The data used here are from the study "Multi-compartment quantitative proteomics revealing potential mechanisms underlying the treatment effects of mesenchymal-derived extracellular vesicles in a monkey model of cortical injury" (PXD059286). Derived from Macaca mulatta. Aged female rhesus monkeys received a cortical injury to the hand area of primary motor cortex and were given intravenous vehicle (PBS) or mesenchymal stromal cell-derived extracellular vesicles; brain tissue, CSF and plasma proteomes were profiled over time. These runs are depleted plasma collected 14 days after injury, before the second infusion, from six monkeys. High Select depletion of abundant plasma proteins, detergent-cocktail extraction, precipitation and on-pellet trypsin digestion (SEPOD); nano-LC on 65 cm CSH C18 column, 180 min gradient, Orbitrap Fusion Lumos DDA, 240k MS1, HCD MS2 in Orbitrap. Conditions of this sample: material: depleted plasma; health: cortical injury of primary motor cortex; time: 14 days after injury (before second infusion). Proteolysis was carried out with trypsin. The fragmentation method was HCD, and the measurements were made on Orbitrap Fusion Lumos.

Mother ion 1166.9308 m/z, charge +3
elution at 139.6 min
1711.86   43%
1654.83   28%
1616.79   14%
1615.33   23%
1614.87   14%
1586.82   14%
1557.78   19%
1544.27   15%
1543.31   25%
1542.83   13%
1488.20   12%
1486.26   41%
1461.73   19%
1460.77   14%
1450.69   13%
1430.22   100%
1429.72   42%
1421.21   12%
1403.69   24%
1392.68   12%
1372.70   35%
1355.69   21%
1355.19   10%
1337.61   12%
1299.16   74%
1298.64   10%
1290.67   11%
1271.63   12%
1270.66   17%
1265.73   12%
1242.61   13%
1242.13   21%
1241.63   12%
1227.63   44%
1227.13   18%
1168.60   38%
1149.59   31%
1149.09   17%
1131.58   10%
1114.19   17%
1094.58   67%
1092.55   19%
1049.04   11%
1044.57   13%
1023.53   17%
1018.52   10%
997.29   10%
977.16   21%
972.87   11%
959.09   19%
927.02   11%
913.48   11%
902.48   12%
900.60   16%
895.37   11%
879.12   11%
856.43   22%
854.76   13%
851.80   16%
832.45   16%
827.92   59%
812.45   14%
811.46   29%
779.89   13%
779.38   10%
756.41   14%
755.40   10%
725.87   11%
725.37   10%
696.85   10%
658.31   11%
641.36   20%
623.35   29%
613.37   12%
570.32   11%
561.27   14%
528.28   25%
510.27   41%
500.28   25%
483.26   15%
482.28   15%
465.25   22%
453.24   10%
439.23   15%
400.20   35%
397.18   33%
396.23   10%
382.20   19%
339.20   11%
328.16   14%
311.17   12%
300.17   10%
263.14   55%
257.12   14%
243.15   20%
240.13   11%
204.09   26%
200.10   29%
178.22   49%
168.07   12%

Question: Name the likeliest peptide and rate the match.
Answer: AGAAGSLLNFGSGVLSSGQLGPPGPPDAPDRAALHPF (high)

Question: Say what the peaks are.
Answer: {"b3": 200.10, "internal GAAG": 257.12, "y2": 263.14, "a5": 300.17, "b5": 328.16, "internal QLGP": 396.23, "b6-H2O": 397.18, "y3": 400.20, "a7": 500.28, "b7-H2O": 510.27, "b7": 528.28, "internal PPGPPD": 561.27, "a8": 613.37, "b8-H2O": 623.35, "b8": 641.36, "b9": 755.40, "y15^2": 779.38, "y7": 811.46, "y16^2": 827.92, "y17^2": 856.43, "b10": 902.48, "y9": 1023.53, "y21^2": 1049.04, "y22^2": 1092.55, "y10": 1094.58, "y23^2": 1149.09, "y23^2 M+1": 1149.59, "y25^2": 1227.13, "y25^2 M+1": 1227.63, "y26^2": 1270.66, "y27^2": 1299.16, "y28^2": 1372.70, "y13": 1403.69, "y29-NH3^2": 1421.21, "y29^2": 1429.72, "y29^2 M+1": 1430.22, "y30^2": 1486.26, "y15": 1557.78, "y16": 1654.83, "y17": 1711.86}